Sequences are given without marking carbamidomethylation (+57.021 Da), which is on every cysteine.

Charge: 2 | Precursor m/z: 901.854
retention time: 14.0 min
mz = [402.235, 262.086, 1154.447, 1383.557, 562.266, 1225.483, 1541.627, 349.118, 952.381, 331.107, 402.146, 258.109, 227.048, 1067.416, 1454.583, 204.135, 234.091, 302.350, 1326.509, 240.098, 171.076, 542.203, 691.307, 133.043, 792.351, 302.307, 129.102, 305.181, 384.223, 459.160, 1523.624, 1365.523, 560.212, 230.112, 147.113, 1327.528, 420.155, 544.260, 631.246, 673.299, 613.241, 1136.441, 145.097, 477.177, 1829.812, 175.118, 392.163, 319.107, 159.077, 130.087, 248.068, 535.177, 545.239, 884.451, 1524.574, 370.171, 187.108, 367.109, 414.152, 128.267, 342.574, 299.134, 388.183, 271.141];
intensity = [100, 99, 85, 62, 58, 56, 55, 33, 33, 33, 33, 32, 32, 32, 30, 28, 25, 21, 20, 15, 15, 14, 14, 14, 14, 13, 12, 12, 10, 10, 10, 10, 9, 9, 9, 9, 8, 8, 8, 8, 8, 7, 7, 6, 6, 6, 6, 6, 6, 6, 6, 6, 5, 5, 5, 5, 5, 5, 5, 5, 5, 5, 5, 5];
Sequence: TCSAGTASDCTECPTGK
Conf.: firm, 99%
Monoisotopic mass: 1801.6917 Da | Intensity explained: 80%
Fragment annotation: 129.10 y1-H2O | 130.09 y1-NH3 | 133.04 immonium C(cam) | 147.11 y1 | 159.08 int SA | 187.11 y2-NH3 | 204.14 y2 | 230.11 int AGT | 234.09 a2 | 248.07 int CS | 262.09 b2 | 305.18 y3 | 319.11 int CSA | 331.11 b3-H2O | 349.12 b3 | 384.22 y4-H2O | 402.15 b4-H2O | 402.24 y4 | 420.16 b4 | 459.16 b5-H2O | 477.18 b5 | 544.26 y5-H2O | 545.24 y5-NH3 | 560.21 b6-H2O | 562.27 y5 | 613.24 y11 2+ | 631.25 b7-H2O | 673.30 y6-H2O | 691.31 y6 | 792.35 y7 | 952.38 y8 | 1067.42 y9 | 1136.44 y10-H2O | 1154.45 y10 | 1225.48 y11 | 1365.52 y13-H2O | 1383.56 y13 | 1454.58 y14 | 1523.62 y15-H2O | 1524.57 y15-NH3 | 1541.63 y15

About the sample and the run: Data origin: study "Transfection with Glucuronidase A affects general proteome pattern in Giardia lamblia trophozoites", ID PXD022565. Source organism: Giardia duodenalis assemblage B. The sample: strain: WBC6; material: trophozoites; genotype: wild type (untransfected); medium: modified TYI-S-33. Proteins were subjected to digestion with trypsin. Precursors were fragmented using HCD; instrument: Q Exactive HF.